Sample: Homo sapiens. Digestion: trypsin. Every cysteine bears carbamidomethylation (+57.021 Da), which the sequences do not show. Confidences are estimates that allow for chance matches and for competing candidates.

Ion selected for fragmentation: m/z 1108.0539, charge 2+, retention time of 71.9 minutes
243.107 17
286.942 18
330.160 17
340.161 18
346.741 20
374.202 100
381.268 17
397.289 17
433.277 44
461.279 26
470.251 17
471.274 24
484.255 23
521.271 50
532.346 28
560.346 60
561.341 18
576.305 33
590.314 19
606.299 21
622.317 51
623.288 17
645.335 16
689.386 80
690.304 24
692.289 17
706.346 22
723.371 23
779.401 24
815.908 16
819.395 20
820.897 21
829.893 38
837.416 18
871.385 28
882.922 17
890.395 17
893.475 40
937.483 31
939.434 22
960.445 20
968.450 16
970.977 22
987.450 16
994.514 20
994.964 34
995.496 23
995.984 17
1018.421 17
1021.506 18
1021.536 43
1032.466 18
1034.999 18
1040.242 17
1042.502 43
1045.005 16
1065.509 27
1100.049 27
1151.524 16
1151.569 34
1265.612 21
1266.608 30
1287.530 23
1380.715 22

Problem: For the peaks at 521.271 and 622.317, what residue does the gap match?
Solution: A residue mass of 101.048, that of threonine (T), matches the observed gap of 101.046.

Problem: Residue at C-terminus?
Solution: Residue: leucine or isoleucine (L/I).

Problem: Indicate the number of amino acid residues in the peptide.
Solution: 19 residues long.

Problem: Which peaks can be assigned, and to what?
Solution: 374.202 y3 +NQL; 521.271 y4 +F; 622.317 y5 +T; 723.371 y6 +T; 837.416 y7 +N; 1065.509 y9 +DL; 461.279 b4; 560.346 b5 +V; 689.386 b6 +E; 893.475 b8 +GF; 1021.536 b9 +Q; 1265.612 b11 +ED; 706.346 y6-NH3; 819.395 y7-H2O; 532.346 a5; 1266.608 b11 M+1

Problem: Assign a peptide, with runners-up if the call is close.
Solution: LLAYVEGFQEDLNTTFNQL [almost certain]

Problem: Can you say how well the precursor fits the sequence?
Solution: Taking 1108.0495 as the calculated m/z, the error equals +4.0 ppm.

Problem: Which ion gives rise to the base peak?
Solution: The signal at m/z 374.202 is annotated y3: the last 3 residues (NQL), charge 1+.

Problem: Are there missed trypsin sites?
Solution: There are none.

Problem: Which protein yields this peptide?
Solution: Gem-associated protein 4 (GEMIN4, P57678), residues 515 to 533.